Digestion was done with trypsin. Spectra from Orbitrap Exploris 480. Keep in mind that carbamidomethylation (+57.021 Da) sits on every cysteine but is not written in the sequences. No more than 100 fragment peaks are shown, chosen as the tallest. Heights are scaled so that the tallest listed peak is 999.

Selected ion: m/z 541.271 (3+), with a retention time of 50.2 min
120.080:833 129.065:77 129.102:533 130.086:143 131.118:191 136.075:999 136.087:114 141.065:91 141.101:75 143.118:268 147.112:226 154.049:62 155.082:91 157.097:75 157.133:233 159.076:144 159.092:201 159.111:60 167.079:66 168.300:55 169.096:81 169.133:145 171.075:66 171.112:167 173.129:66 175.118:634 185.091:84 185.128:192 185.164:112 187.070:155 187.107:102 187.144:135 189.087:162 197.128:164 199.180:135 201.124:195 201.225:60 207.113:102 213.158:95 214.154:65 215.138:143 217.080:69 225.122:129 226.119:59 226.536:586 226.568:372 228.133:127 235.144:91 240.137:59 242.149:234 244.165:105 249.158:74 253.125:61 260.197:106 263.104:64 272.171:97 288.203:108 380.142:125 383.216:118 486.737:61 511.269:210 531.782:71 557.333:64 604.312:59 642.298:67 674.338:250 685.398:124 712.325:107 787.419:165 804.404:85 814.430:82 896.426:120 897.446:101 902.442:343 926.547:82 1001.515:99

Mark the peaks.
136.075: imm. Y, 175.118: y1, 214.154: a2, 225.122: b2-17, 242.149: b2, 380.142: internal TDY, 383.216: y3, 511.269: y4, 674.338: y5, 787.419: y6, 902.442: y7, 1001.515: y8

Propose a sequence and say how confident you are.
LQTDYVDLYQAHR [0.99]

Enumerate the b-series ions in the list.
b2.